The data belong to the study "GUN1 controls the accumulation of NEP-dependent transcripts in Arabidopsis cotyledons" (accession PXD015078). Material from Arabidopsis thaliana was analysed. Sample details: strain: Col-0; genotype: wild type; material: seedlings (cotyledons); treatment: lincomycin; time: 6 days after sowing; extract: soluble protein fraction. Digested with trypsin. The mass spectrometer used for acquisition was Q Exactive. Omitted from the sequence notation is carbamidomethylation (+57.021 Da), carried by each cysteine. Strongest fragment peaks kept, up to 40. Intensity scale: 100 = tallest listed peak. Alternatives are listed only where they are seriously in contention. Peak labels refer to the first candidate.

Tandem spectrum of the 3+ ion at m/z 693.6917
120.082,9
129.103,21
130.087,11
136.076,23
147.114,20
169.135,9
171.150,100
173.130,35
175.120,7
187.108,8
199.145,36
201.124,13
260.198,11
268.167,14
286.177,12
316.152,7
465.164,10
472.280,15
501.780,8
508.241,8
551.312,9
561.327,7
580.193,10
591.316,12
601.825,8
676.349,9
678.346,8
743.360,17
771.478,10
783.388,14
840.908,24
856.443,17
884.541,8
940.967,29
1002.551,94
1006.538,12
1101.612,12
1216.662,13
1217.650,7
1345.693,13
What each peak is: 129.103 y1-H2O | 130.087 y1-NH3 | 136.076 Y immonium | 147.114 y1 | 171.150 a2 | 173.130 int(SI-CO) | 187.108 int(VS) | 199.145 b2 | 201.124 int(SI) | 260.198 y2 | 268.167 b3-H2O | 286.177 b3 | 316.152 int(SID) | 465.164 int(DGYE) | 501.780 y9 2+ | 551.312 y10 2+ | 561.327 y5 | 676.349 y6 | 783.388 y14 2+ | 840.908 y15 2+ | 940.967 y17 2+ | 1002.551 y9 | 1101.612 y10 | 1216.662 y11 | 1345.693 y12
Interpretation: VVSIDGYEDVPTKDETALK - confident
Modified residues: none
Formula: C91H147N21O34
Precursor error: +5.4 ppm
Explained intensity: 78%
Bonds covered: 12 of 18
Observed mass: 2078.053 Da
Residues whose order the peaks leave open: G6-Y7, P11-K13, E15-A17